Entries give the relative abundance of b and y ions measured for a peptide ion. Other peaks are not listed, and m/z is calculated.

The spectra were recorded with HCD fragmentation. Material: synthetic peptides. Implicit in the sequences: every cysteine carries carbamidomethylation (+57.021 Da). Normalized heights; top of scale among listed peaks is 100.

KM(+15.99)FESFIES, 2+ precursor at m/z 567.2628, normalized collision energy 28
106.05;15.0 y1
235.09;17.0 y2
276.14;4.0 b2
348.18;4.0 y3
393.68;3.0 b6²⁺
552.25;6.0 b4
639.28;18.0 b5
786.35;100.0 b6
899.43;68.0 b7
1028.48;9.0 b8

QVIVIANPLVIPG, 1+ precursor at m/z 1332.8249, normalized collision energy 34
173.09;4.0 y2
228.13;46.0 b2
286.18;4.0 y3
341.22;100.0 b3
440.29;85.0 b4
553.37;27.0 b5
624.41;30.0 b6
738.45;15.0 b7
835.50;16.0 b8
948.59;5.0 b9
1047.66;5.0 b10

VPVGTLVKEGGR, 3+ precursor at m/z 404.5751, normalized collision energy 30
175.12;6.0 y1
197.13;26.0 b2
232.14;1.0 y2
273.65;12.0 y5²⁺
289.16;30.0 y3
323.19;6.0 y6²⁺
353.22;6.0 b4
379.73;12.0 y7²⁺
418.20;58.0 y4
430.25;10.0 y8²⁺
458.76;100.0 y9²⁺
508.30;77.0 y10²⁺
546.30;65.0 y5
556.82;42.0 y11²⁺
567.35;9.0 b6
645.37;41.0 y6
758.45;16.0 y7
859.50;6.0 y8
916.52;42.0 y9
1015.59;9.0 y10

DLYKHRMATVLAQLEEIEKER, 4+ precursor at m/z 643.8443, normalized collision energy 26
639.35;100.0 y16³⁺
685.03;66.7 y17³⁺
764.41;66.7 b13²⁺
782.09;33.3 y19³⁺